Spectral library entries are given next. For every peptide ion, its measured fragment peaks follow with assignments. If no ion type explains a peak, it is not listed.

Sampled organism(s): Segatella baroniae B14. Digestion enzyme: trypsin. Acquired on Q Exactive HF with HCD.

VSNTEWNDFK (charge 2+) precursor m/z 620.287
87.056 / 3811 "immonium N"
120.081 / 1602 "immonium F"
129.103 / 3711 "y1-H2O"
130.087 / 2949 "y1-NH3"
147.113 / 5409 "y1"
159.113 / 6811 "a2"
169.097 / 1774 "b2-H2O"
187.108 / 4585 "b2"
202.083 / 2110 "internal SN"
216.098 / 1990 "internal NT"
294.182 / 8100 "y2"
409.209 / 2729 "y3"
416.156 / 1846 "internal WND"
518.231 / 1533 "y8-H2O++"
518.727 / 1679 "y8-NH3++"
523.252 / 4953 "y4"
709.332 / 10000 "y5"
838.375 / 5316 "y6"
939.422 / 5066 "y7"
1036.444 / 1746 "y8-NH3"
1053.465 / 4133 "y8"
1123.476 / 2194 "y9-NH3"
1140.496 / 5269 "y9"
Confidence: very strong